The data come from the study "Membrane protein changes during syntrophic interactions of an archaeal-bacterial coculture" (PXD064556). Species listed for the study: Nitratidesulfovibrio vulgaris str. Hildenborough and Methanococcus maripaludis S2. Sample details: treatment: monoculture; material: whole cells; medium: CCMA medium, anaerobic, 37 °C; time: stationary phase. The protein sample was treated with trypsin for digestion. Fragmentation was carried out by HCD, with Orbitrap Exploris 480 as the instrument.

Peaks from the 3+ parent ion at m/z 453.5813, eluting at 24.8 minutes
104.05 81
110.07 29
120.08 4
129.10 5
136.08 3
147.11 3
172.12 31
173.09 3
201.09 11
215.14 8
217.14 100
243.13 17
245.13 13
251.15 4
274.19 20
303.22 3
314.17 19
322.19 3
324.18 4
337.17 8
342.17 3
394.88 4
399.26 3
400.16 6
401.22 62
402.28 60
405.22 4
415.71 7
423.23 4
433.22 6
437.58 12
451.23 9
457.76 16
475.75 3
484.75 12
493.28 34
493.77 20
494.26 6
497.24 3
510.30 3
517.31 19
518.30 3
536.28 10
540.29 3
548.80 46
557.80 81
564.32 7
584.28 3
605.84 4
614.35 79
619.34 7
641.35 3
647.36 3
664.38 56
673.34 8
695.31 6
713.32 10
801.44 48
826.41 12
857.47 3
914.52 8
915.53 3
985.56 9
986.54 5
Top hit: MLEALHFDVRK
Chance of being right: 99%
Mods: none
Molecular formula: C61H99N17O16S
Precursor mass error: +3.3 ppm
Bond coverage: 10 of 10
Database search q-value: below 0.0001
Measured neutral mass: 1357.722 Da
Matched peaks:
a2: 217.14
M immonium: 104.05
y9(2+): 557.80
y10(2+): 614.35
y6(2+): 401.22
y3: 402.28
y5: 664.38
y6: 801.44
y9-18(2+): 548.80
y8(2+): 493.28
H immonium: 110.07
internal-LEA: 314.17
y4: 517.31
internal-LE: 243.13
y7(2+): 457.76
b2: 245.13
internal-EA: 201.09
y8: 985.56
internal-EALH: 451.23
internal-LE-28: 215.14
y7: 914.52
internal-HFD: 400.16
y1-18: 129.10
F immonium: 120.08
internal-LH: 251.15
y5-17(2+): 324.18
y1: 147.11
b5-18: 540.29
internal-ALH: 322.19
y2: 303.22
internal-EA-28: 173.09
y5-17: 647.36